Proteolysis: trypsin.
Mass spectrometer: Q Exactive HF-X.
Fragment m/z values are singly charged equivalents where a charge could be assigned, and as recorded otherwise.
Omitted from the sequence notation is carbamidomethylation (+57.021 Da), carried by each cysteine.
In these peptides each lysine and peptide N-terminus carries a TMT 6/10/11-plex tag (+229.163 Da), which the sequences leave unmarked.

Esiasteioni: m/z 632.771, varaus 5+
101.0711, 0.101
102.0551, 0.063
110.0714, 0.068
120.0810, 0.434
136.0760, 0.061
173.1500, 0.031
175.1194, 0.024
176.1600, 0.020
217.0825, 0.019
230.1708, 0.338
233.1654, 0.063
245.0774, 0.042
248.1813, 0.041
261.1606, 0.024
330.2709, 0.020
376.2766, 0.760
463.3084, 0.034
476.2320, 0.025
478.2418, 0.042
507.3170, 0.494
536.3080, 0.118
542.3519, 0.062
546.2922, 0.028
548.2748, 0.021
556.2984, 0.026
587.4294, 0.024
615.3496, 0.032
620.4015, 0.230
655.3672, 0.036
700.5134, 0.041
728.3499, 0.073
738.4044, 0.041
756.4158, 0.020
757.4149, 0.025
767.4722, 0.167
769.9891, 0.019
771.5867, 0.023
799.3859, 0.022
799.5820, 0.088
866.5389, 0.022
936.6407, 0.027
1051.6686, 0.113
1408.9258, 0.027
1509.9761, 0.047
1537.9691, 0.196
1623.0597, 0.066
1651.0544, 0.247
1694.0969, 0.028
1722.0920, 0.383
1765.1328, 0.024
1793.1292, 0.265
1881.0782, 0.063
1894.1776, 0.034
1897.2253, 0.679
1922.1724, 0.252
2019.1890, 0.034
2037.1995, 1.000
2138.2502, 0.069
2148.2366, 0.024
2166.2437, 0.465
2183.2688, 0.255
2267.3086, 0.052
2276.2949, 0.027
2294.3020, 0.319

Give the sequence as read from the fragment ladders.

The precursor appears at m/z 632.771 with charge 5+; its neutral mass is 3158.819 Da.

y ladder, starting at 19.018 for water plus a proton, read from the C-terminus:
y1 376.2766: +357.2588 = K(+229.16)
y2 507.3170: +131.0404 = M
y3 620.4015: +113.0845 = L/I
y4 767.4722: +147.0707 = F
y5 866.5389: +99.0667 = V
How far from the last y ion to MH+? 2293.29 = an unassigned stretch

b series, N-terminal residue first, counted from a proton (1.007):
b1 587.4294: +586.4221 = K(+229.16) with the terminal +229.16
b2 700.5134: +113.0840 = L/I
b3 799.5820: +99.0686 = V
b4 936.6407: +137.0587 = H
b5 1051.6686: +115.0279 = D
b6 1408.9258: +357.2572 = K(+229.16)
b7 1537.9691: +129.0433 = E
b8 1651.0544: +113.0853 = L/I
b9 1722.0920: +71.0376 = A
b10 1793.1292: +71.0372 = A
b11 1922.1724: +129.0432 = E
b12 2037.1995: +115.0271 = D
b13 2166.2437: +129.0442 = E
b14 2294.3020: +128.0583 = Q

Calculated mass 3158.818 Da; matched peptide KLVHDKELAAEDEQVFLMK. Caveat: nothing in these steps tells L from I.

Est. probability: 0.99
Fragment assignments:
ion	m/z
b12	2037.1995
y1	376.2766
y2	507.3170
b13	2166.2437
immonium F	120.0810
b9	1722.0920
whole tag	230.1708
b14	2294.3020
b10	1793.1292
b11	1922.1724
b8	1651.0544
y3	620.4015
b7	1537.9691
y4	767.4722
b5	1051.6686
immonium Q	101.0711
b3	799.5820
a13	2138.2502
immonium H	110.0714
a8	1623.0597
int FL-28	233.1654
immonium E	102.0551
a7	1509.9761
int ED	245.0774
b2	700.5134
b12-18	2019.1890
a11	1894.1776
a9	1694.0969
b4	936.6407
b14-18	2276.2949
b6	1408.9258
b1	587.4294
b13-18	2148.2366
int FL	261.1606
a10	1765.1328
a3	771.5867
y5	866.5389
int ED-28	217.0825